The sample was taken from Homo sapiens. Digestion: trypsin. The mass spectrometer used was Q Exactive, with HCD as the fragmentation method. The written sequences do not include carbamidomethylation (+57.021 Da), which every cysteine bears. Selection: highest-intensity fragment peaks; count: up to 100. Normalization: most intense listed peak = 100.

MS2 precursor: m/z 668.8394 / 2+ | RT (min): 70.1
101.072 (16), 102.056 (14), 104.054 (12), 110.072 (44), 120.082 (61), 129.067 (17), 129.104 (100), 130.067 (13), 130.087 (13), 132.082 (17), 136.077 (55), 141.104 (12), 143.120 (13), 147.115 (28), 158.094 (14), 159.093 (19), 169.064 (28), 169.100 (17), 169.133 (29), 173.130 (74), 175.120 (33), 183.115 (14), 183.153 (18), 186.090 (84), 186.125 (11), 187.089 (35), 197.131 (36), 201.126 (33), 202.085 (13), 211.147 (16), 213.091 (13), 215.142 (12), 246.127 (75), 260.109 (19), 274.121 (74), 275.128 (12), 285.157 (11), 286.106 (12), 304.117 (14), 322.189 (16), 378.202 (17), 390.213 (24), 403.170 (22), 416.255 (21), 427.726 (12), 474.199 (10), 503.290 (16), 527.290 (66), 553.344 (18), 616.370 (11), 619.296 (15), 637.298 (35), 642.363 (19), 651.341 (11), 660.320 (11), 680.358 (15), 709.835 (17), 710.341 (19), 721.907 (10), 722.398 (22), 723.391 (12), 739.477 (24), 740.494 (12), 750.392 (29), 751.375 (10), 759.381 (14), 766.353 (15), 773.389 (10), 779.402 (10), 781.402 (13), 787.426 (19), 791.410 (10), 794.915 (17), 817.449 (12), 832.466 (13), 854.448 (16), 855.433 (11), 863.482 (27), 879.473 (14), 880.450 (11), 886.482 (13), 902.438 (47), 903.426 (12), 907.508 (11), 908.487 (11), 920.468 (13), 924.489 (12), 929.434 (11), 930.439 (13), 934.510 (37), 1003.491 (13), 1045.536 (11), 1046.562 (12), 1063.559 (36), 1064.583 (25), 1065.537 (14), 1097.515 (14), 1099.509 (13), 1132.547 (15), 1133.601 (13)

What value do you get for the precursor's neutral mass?
Mass (neutral) 1335.664 Da, computed as (m/z − 1.00728) × 2.

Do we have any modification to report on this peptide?
No, nothing to report.

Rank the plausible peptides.
SWEALICVGSSK
Confidence: 0.99

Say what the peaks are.
102.056: E immonium, 129.104: y1-H2O, 130.087: y1-NH3, 147.115: y1, 159.093: W immonium, 246.127: a2, 274.121: b2, 378.202: y4, 403.170: b3, 474.199: b4, 619.296: y6-H2O, 637.298: y6, 660.320: parent-NH3 2+, 750.392: y7, 863.482: y8, 934.510: y9, 1045.536: y10-H2O, 1063.559: y10